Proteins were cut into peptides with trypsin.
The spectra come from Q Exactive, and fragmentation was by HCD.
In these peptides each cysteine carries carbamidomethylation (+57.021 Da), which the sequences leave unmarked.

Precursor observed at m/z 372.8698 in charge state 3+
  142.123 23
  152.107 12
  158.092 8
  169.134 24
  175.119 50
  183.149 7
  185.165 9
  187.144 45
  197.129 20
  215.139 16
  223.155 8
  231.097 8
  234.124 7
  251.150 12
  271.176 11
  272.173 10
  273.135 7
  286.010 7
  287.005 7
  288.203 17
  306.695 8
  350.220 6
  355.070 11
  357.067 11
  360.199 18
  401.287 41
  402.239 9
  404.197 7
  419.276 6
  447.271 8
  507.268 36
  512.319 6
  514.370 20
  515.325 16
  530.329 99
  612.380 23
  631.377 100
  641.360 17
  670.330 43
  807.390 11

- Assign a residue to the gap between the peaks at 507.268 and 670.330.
  The difference is 163.062, which corresponds to tyrosine (Y), residue mass 163.063.

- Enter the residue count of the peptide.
  Its length is 9 residues.

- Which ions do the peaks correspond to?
  - 175.119: y1
- 670.330: y5
- 507.268: y4
- 169.134: a2
- 197.129: b2
- 360.199: y3
- 807.390: y6
- 447.271: b4
- 158.092: y1-NH3
- 404.197: y6²⁺
- 350.220: internal-VLH
- 419.276: a4

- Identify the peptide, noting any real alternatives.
  1. PVLHYFNAR	99%

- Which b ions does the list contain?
  b2 and b4.

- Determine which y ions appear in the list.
  y1, y3, y4, y5 and y6.

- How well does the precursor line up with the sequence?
  Calculation gives m/z 372.8698, hence an error of 0.0 ppm.